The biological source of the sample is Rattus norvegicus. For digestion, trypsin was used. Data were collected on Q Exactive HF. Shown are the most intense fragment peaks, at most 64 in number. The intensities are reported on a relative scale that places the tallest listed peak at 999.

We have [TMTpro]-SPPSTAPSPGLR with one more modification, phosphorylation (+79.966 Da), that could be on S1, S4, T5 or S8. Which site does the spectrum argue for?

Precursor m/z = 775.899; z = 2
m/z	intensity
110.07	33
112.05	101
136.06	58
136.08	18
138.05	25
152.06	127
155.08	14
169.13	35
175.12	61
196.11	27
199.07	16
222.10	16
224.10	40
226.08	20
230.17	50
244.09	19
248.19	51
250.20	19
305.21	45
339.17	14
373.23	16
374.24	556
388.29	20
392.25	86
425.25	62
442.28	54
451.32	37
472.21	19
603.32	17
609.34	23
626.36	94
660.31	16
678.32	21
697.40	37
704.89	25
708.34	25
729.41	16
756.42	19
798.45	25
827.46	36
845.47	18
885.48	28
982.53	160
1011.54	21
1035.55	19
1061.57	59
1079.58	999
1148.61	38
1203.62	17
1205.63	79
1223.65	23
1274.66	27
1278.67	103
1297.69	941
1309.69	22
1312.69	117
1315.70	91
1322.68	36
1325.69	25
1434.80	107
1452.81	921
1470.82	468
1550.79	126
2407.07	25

S1 accounts for y9 at 885.48, y10 at 982.53 and y11 at 1079.58, which S4 cannot do. What is seen for y9 at 885.48, y10 at 982.53 and y11 at 1079.58 fits S1 and does not fit T5. What is seen for y6 at 626.36, y10 at 982.53 and y11 at 1079.58 fits S1 and does not fit S8. Site = S1; peptide = [TMTpro]-S[Phospho]PPSTAPSPGLR.

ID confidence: almost certain, 99%
Fragment annotation: y1 (175.12), intact tag (305.21), internal PSPG (339.17), y4-NH3 (425.25), y4 (442.28), b1 (472.21), y6-NH3 (609.34), y6 (626.36), y7 (697.40), b5-H3PO4 (756.42), y8 (798.45), b6-H3PO4 (827.46), y9 (885.48), y10 (982.53), b8-H3PO4 (1011.54), y11-H2O (1061.57), y11 (1079.58), p (1550.79)